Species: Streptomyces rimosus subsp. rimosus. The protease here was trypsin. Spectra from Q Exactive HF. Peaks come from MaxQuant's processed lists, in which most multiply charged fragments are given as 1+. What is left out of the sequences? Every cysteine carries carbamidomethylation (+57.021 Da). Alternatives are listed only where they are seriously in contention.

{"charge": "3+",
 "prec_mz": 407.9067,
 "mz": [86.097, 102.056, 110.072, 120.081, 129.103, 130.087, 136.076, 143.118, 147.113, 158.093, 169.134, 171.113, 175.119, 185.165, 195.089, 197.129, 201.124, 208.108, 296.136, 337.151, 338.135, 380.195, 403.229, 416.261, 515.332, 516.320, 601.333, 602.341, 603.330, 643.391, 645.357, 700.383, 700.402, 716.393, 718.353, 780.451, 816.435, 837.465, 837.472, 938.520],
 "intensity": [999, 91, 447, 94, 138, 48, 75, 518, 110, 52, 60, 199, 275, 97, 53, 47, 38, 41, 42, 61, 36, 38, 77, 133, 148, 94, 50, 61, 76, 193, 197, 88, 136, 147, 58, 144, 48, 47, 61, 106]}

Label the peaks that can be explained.
175.119 [y1 +R], 416.261 [y4 +AAV], 515.332 [y5 +V], 643.391 [y6 +Q], 780.451 [y7 +H], 837.472 [y8 +G], 938.520 [y9 +T], 171.113 [b2 +GL], 158.093 [y1-NH3], 143.118 [a2], 195.089 [internal GH], 296.136 [internal TGH], 86.097 [L/I immonium], 110.072 [H immonium]

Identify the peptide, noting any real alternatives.
GLLTGHQVAAVR
Chance of being right: 99%

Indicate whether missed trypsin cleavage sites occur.
No missed cleavages.

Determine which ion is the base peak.
Peak m/z 86.097 -> L/I immonium: the immonium ion of leucine or isoleucine.